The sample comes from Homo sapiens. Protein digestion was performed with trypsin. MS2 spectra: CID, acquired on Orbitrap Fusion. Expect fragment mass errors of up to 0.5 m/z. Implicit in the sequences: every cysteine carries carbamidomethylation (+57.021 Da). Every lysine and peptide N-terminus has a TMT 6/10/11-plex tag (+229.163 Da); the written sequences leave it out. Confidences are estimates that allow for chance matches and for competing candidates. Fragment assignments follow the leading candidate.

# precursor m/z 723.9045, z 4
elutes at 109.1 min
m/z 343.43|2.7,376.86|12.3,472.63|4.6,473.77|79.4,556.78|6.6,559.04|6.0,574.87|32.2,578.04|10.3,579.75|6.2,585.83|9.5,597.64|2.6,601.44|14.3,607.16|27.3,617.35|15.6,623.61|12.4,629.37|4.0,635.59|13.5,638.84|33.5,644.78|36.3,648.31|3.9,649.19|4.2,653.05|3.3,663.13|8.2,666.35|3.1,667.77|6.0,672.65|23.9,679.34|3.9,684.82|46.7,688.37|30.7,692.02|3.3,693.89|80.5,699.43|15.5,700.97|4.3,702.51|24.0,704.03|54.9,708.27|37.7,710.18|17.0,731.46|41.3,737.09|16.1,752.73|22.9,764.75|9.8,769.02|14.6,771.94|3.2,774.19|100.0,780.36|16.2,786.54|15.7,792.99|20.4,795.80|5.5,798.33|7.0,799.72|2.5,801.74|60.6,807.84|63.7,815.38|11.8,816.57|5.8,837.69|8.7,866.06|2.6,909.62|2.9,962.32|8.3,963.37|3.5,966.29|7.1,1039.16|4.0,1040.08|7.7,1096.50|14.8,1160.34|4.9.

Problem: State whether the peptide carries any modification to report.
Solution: Yes, list oxidation on M5 and oxidation on M6.

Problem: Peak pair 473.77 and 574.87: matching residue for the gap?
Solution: They sit 101.10 apart, and that matches threonine (T) (residue mass 101.05).

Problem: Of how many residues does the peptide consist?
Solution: 19 residues long.

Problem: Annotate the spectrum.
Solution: 343.43 is b(1), 473.77 is y(2), 556.78 is y(3)-H2O, 574.87 is y(3), 578.04 is b(11)+++, 644.78 is b(13)+++, 679.34 is y(10)++, 700.97 is b(2), 731.46 is b(15)+++, 774.19 is b(16)+++, 799.72 is y(12)++, 807.84 is b(17)+++, 837.69 is b(10)++, 966.29 is b(13)++, 1096.50 is b(15)++

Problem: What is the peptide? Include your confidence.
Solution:
#1 LKGEM(ox)M(ox)DLQHGSLFLQTPK, 0.99

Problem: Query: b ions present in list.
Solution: b1, b2, b10, b11, b13, b15, b16 and b17.